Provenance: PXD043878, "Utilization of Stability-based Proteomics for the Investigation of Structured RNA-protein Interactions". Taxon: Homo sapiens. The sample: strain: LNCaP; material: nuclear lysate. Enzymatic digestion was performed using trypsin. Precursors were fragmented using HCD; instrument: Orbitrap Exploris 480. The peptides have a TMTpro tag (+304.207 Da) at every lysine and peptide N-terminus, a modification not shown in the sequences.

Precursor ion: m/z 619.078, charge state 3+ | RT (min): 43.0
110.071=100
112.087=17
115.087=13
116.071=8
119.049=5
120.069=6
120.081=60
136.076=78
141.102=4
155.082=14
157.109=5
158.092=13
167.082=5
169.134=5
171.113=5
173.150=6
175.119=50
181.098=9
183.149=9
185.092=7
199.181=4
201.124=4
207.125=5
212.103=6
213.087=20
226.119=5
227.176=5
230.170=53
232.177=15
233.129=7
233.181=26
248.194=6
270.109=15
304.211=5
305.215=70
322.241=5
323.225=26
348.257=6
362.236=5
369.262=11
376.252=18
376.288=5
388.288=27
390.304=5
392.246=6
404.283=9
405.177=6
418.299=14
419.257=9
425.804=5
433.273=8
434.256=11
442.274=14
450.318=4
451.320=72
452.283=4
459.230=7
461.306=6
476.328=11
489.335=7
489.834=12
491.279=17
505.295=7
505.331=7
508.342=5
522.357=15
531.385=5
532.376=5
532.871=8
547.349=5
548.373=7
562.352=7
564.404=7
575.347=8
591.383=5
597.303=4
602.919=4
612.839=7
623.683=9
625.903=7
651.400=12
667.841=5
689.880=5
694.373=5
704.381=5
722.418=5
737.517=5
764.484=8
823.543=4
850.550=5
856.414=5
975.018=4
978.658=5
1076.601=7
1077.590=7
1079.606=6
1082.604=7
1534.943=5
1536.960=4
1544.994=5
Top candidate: KIQLLEAK - 0.90
Elemental formula: C67[13C]21H154N14[15N]6O21
Calculated monoisotopic mass: 1854.2124 Da
Explained intensity: 18%
Protein: Protein polybromo-1 (PBRM1, Q86U86)
Fragment annotation: 305.215 cleaved tag; 369.262 b1++; 425.804 b2++; 451.320 y1; 489.834 b3++; 505.331 y2-NH3; 522.357 y2; 602.919 b5++; 651.400 y3; 737.517 b1; 764.484 y4; 978.658 b3